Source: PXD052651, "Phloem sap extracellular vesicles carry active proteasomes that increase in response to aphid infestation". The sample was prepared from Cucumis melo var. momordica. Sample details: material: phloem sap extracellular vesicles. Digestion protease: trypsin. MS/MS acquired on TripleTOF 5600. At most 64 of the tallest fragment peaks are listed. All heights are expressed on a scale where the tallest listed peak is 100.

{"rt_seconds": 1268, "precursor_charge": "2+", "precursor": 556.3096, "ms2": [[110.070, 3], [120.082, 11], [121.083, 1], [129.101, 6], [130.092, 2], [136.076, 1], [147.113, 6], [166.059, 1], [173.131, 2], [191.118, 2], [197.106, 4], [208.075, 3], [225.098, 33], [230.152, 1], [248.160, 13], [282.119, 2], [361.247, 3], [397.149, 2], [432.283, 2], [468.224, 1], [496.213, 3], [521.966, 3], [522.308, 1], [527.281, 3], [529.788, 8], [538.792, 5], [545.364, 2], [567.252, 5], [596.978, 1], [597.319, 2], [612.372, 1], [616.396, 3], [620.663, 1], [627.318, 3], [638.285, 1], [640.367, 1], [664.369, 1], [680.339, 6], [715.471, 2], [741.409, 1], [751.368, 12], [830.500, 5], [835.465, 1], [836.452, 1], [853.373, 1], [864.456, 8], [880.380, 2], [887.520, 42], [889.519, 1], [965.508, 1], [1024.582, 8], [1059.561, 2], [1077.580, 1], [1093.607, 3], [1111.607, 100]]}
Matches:
1. SHGDVAIAITK - 0.99
Elemental formula: C48H82N14O16 | Calculated monoisotopic mass: 1110.6033 Da | Precursor error: +1.2 ppm | Cleavages seen: 10 of 10 | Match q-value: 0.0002 | Species: Cucumis melo | Neutral mass: 1110.605 Da
Peak labels:
Imm-H: 110.070
y1-H2O: 129.101
y1: 147.113
a2: 197.106
b2: 225.098
y2-H2O: 230.152
y2: 248.160
b3: 282.119
y3: 361.247
b4: 397.149
y4: 432.283
b5: 496.213
y5: 545.364
b6: 567.252
y6: 616.396
b7: 680.339
y7: 715.471
b8: 751.368
y8: 830.500
b9: 864.456
y9: 887.520
b10: 965.508
y10: 1024.582
precursor: 1111.607